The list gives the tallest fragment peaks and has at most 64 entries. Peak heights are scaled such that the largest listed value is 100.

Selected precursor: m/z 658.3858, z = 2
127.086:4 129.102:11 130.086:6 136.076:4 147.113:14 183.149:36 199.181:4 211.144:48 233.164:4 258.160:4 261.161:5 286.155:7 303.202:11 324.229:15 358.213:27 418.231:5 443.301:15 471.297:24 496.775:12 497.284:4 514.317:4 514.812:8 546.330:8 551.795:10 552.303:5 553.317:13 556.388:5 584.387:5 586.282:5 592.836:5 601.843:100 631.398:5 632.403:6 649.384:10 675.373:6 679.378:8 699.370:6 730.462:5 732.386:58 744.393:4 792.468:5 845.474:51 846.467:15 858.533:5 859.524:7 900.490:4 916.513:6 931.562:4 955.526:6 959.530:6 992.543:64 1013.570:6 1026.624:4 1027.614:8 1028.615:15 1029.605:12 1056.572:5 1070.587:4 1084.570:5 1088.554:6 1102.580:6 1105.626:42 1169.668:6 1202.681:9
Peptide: LPLFIGEKDGVK (confidence 99%)
PTMs: none | Precursor error: +1.8 ppm | Intensity explained: 75% | Bonds covered: 11 of 11 | Taxon: Cellulophaga lytica | Measured neutral mass: 1314.757 Da | Order not shown by the fragments: none
Interpreted peaks:
127.086 4 unassigned
129.102 11 y(1)-H2O
130.086 6 y(1)-NH3
136.076 4 unassigned
147.113 14 y(1)
183.149 36 a(2)
199.181 4 unassigned
211.144 48 b(2)
233.164 4 internal LF-CO
258.160 4 unassigned
261.161 5 internal LF
286.155 7 unassigned
303.202 11 y(3)
324.229 15 b(3)
358.213 27 internal PLF
418.231 5 y(4)
443.301 15 a(4)
471.297 24 b(4)
496.775 12 y(9) 2+
497.284 4 unassigned
514.317 4 unassigned
514.812 8 unassigned
546.330 8 y(5)
551.795 10 unassigned
552.303 5 unassigned
553.317 13 y(10) 2+
556.388 5 a(5)
584.387 5 b(5)
586.282 5 unassigned
592.836 5 y(11)-H2O 2+
601.843 100 y(11) 2+
631.398 5 unassigned
632.403 6 unassigned
649.384 10 parent-H2O 2+
675.373 6 y(6)
679.378 8 unassigned
699.370 6 unassigned
730.462 5 unassigned
732.386 58 y(7)
744.393 4 unassigned
792.468 5 unassigned
845.474 51 y(8)
846.467 15 unassigned
858.533 5 unassigned
859.524 7 unassigned
900.490 4 unassigned
916.513 6 unassigned
931.562 4 unassigned
955.526 6 unassigned
959.530 6 unassigned
992.543 64 y(9)
1013.570 6 b(9)
1026.624 4 unassigned
1027.614 8 unassigned
1028.615 15 unassigned
1029.605 12 unassigned
1056.572 5 unassigned
1070.587 4 b(10)
1084.570 5 unassigned
1088.554 6 unassigned
1102.580 6 unassigned
1105.626 42 y(10)
1169.668 6 b(11)
1202.681 9 y(11)
Apparently also in the isolation window: MTEYLGYNVVK/2 at m/z 658.83, with y(6) 679.378, y(7) 792.468, y(8) 955.526, y(9) 1084.570

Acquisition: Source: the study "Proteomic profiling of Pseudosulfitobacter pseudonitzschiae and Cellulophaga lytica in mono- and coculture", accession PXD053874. The study covers Cellulophaga lytica and Pseudosulfitobacter pseudonitzschiae. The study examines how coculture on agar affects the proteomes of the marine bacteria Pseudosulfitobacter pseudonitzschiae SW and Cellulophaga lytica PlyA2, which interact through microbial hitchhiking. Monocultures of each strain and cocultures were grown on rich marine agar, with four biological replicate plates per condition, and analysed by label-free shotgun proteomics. Recorded for this sample: material: cells from agar colonies; medium: RMAR agar (1.2% agar). Digestion: trypsin. The fragmentation method was HCD, and the measurements were made on Orbitrap Exploris 480.